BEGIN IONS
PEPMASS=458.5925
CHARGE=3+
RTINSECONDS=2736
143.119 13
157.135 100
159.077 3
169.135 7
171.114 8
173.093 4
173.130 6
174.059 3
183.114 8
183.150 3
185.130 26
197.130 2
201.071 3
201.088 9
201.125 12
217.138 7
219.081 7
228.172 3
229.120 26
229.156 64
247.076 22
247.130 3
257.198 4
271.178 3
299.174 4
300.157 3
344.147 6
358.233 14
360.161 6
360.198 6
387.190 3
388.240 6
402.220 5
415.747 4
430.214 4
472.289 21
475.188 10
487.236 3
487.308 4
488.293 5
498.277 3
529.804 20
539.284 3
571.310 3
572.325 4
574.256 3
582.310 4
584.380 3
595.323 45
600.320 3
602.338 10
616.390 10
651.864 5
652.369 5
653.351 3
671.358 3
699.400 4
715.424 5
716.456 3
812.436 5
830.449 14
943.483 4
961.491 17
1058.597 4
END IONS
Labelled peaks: {"y2 +PL": 229.156, "y3 +M": 360.198, "y4 +K": 488.293, "y5 +K": 616.390, "y6++ +V": 358.233, "y7++ +D": 415.747, "y8++ +L": 472.289, "y9 +D": 1058.597, "y9++": 529.804, "y10++ +M": 595.323, "y11++ +L": 651.864, "b2 +AL": 185.130, "a2": 157.135, "internal DL-CO": 201.125, "internal MD-CO": 219.081, "internal VK": 228.172, "internal DL": 229.120, "internal MD": 247.076, "internal KK": 257.198, "internal DLD": 344.147, "internal LMD": 360.161, "internal KKM": 388.240, "internal MDLD": 475.188, "internal VKKM": 487.308, "y11++ isotope": 652.369}
Suggested sequence: ALMDLDVKKMPL
Confidence: firm, 99%
Other candidates: -
PTMs: none | Calculated mass: 1372.7458 Da | Precursor error: +7.2 ppm | Share of listed intensity explained: 69% | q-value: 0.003 | Protein: Protein mono-ADP-ribosyltransferase PARP3 (PARP3, Q9Y6F1) | Taxon: Homo sapiens | Observed mass: 1372.756 Da

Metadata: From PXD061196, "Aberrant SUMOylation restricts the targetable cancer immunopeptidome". The sample under study is from Homo sapiens. There was no protease digestion in this experiment. Instrument: Q Exactive; fragmentation: HCD.